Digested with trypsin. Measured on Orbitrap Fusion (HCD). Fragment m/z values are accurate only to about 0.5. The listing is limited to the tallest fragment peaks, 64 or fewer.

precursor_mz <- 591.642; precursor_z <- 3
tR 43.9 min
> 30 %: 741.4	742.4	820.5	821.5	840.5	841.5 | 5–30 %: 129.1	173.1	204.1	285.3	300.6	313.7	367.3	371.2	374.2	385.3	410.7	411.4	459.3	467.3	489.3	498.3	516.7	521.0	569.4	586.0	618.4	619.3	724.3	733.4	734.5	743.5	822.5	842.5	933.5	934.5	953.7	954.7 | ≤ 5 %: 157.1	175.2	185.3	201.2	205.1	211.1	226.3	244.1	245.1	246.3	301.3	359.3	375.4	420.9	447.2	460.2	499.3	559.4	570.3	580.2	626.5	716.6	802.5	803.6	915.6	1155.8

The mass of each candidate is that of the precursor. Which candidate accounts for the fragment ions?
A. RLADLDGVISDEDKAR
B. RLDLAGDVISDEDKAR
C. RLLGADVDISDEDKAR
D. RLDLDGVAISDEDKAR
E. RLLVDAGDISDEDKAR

RLDLAGDVISDEDKAR, labeled B. Series b and y, matched ions: 23 for A, 26 for B, 19 for C, 19 for D and 17 for E.

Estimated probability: 99%
Peak identities: b7 (741.4), y7 (820.5), b8 (840.5), b7 isotope (742.4), y7 isotope (821.5), b8 isotope (841.5), y8^2 (467.3), y7^2 (410.7), y8 (933.5), y6 (733.4), y3 (374.2), y8 isotope (934.5), b4 (498.3), y4 (489.3), y5 (618.4), b5^2 (285.3), precursor-18^3 (586.0), b3 (385.3), b5 (569.4), b3-18 or y6^2 (367.3), y6 isotope (734.5), y9^2 (516.7), b7^2 (371.2), b9 (953.7), a1 (129.1), b10^2 (521.0), b7-17 (724.3), b6^2 (313.7), b4 isotope (499.3), b6 (626.5), b8^2 (420.9), y1 (175.2), y3 isotope (375.4), b11 (1155.8), y7-18 (802.5), b5 isotope (570.3), y1-18 (157.1)